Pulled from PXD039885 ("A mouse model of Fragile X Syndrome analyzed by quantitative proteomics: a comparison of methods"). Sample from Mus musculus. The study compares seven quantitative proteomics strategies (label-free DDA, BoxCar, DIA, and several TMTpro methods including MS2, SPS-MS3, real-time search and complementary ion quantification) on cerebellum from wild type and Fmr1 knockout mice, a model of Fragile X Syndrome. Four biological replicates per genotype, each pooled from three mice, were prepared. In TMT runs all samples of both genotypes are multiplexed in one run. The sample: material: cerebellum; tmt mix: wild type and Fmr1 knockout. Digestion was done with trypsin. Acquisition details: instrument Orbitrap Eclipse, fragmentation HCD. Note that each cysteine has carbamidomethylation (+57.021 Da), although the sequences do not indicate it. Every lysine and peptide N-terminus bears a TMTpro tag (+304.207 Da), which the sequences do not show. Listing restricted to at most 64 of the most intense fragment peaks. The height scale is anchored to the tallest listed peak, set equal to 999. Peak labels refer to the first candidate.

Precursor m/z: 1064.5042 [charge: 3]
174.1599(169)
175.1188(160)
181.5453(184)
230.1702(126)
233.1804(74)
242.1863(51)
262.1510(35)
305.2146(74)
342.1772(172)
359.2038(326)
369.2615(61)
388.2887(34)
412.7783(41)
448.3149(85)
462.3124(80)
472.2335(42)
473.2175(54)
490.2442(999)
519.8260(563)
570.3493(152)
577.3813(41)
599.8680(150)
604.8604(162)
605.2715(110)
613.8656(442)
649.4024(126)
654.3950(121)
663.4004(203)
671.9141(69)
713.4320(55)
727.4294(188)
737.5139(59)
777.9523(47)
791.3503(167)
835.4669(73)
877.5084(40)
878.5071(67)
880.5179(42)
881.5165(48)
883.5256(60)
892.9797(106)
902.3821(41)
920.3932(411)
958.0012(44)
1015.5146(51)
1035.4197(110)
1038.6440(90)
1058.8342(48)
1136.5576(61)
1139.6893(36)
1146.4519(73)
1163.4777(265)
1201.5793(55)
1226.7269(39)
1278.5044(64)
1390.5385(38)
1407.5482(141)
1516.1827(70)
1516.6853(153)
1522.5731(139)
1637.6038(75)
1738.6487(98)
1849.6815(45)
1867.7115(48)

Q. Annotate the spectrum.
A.
m/z 175.1188: y1
m/z 262.1510: y2
m/z 305.2146: whole tag
m/z 342.1772: y3-NH3
m/z 359.2038: y3
m/z 369.2615: b1 2+
m/z 412.7783: b2 2+
m/z 462.3124: b3 2+
m/z 472.2335: y4-H2O
m/z 473.2175: y4-NH3
m/z 490.2442: y4
m/z 519.8260: b4 2+
m/z 570.3493: b5 2+
m/z 604.8604: b6-H2O 2+
m/z 605.2715: y5
m/z 613.8656: b6 2+
m/z 654.3950: b7-H2O 2+
m/z 663.4004: b7 2+
m/z 727.4294: b8 2+
m/z 737.5139: b1
m/z 777.9523: b9 2+
m/z 791.3503: y6
m/z 835.4669: b10 2+
m/z 892.9797: b11 2+
m/z 902.3821: y7-H2O
m/z 920.3932: y7
m/z 1035.4197: y8
m/z 1038.6440: b4
m/z 1058.8342: precursor-NH3 3+
m/z 1136.5576: b15 2+
m/z 1139.6893: b5
m/z 1146.4519: y9-NH3
m/z 1163.4777: y9
m/z 1226.7269: b6
m/z 1278.5044: y10
m/z 1407.5482: y11
m/z 1522.5731: y12
m/z 1637.6038: y13
m/z 1738.6487: y14
m/z 1849.6815: y15-NH3

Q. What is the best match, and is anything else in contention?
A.
#1 KSVDTSVQTDDEDQDEWDMPSR - 99%

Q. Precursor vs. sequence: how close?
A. That is an error of +1.6 ppm, since the calculated m/z is 1064.5025.

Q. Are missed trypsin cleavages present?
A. Yes, 1: after K1.

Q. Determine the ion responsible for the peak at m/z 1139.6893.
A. The peak at m/z 1139.6893 is the ion b5, which here means the first 5 residues (KSVDT), charge 1+.

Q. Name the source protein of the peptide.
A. Protein piccolo (Pclo, Q9QYX7), residues 3395 to 3416.